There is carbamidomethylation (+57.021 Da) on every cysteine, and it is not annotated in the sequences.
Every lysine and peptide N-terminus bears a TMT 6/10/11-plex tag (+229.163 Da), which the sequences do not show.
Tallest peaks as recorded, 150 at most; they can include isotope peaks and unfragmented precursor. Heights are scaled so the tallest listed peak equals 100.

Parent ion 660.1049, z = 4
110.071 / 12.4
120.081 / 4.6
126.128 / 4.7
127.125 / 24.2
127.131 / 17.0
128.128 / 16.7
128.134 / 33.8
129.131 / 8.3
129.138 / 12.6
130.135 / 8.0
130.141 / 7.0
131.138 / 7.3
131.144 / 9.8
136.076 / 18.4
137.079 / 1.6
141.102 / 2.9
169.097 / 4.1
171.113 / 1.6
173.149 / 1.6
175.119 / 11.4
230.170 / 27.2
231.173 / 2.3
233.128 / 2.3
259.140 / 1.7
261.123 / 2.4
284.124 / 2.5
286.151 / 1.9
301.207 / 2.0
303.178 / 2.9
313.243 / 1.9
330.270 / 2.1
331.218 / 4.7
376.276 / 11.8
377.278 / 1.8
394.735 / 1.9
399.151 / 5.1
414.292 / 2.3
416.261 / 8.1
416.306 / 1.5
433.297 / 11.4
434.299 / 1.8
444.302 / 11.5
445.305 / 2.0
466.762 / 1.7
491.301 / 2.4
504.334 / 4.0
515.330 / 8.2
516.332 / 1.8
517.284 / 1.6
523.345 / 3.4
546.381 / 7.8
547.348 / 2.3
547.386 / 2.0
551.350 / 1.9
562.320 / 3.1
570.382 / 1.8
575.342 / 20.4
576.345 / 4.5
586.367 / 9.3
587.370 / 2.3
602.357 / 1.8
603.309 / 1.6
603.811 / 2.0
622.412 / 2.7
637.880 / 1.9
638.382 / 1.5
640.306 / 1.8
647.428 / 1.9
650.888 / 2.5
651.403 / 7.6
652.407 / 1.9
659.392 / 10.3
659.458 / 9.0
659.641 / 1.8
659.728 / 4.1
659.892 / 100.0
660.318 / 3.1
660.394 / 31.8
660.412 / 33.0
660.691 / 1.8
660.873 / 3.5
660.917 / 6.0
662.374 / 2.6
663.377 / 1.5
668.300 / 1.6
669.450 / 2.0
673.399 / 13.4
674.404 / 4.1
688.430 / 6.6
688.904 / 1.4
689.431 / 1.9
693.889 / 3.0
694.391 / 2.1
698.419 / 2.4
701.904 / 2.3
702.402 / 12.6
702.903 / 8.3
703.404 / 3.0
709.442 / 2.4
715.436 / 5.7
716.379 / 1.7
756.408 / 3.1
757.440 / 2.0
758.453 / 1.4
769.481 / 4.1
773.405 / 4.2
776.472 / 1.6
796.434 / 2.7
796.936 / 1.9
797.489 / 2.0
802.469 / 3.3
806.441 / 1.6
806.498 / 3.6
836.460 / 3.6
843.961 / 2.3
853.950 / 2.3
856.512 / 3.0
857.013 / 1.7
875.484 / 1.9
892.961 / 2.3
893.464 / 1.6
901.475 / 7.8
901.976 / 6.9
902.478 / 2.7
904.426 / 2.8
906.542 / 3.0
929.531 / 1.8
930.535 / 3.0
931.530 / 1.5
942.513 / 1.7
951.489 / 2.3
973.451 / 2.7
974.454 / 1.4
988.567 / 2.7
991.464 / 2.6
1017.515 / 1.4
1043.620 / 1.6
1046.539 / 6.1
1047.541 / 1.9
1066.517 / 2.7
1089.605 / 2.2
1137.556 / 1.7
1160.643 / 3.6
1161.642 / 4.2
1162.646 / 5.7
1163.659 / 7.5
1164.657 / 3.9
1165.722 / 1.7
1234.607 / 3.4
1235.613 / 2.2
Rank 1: TLMLNEDKPADDYSAVLQR [high]
PTMs: only the fixed ones; Formula: C109[13C]8H191N27[15N]2O37S; Calculated monoisotopic mass: 2636.3885 Da; Precursor error: +0.7 ppm; Cleavages seen: 18 of 18; Neutral mass: 2636.390 Da
Fragment matches: 128.134 = reporter ion, 230.170 = intact tag, 127.125 = reporter ion, 575.342 = b(3), 136.076 = imm. Y, 127.131 = reporter ion, 128.128 = reporter ion, 673.399 = y(6), 129.138 = reporter ion, 702.402 = b(8)²⁺, 444.302 = b(2), 175.119 = y(1), 131.144 = reporter ion, 586.367 = y(5), 702.903 = b(8)²⁺ isotope, 129.131 = reporter ion, 515.330 = y(4), 416.261 = y(3), 130.135 = reporter ion, 901.475 = b(12)²⁺, 131.138 = reporter ion, 130.141 = reporter ion, 901.976 = b(12)²⁺ isotope, 688.430 = b(4), 1046.539 = b(7), 399.151 = internal PADD, 126.128 = reporter ion, 331.218 = b(1), 576.345 = b(3) isotope, 674.404 = y(6) isotope, 169.097 = internal PA, 836.460 = y(7), 1234.607 = y(11), 802.469 = b(5), 703.404 = b(8)²⁺ 2nd isotope, 693.889 = b(8)-NH3²⁺, 141.102 = internal PA-CO, 303.178 = y(2), 796.434 = y(12)²⁺, 1066.517 = y(9), 902.478 = b(12)²⁺ 2nd isotope, 284.124 = internal PAD, 843.961 = b(11)²⁺, 547.348 = a(3), 853.950 = y(13)²⁺, 951.489 = y(8), 231.173 = intact tag isotope, 587.370 = y(5) isotope, 892.961 = b(12)-NH3²⁺, 1235.613 = y(11) isotope, 694.391 = b(8)-NH3²⁺ isotope, 445.305 = b(2) isotope, 689.431 = b(4) isotope, 796.936 = y(12)²⁺ isotope, 286.151 = y(2)-NH3, 1047.541 = b(7) isotope, 516.332 = y(4) isotope, 716.379 = internal NEDK, 1137.556 = y(10), 137.079 = imm. Y isotope, 893.464 = b(12)-NH3²⁺ isotope, 171.113 = internal AV, 416.306 = a(2), 1017.515 = b(14)-H2O²⁺

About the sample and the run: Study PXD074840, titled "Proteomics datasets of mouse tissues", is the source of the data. Derived from Mus musculus. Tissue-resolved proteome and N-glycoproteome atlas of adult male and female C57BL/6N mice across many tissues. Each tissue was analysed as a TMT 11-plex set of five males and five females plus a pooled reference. Sample details: strain: C57BL/6N; sex: male and female mixed in TMT set. The protein sample was treated with trypsin for digestion. Recorded with HCD fragmentation (instrument: Orbitrap Exploris 240).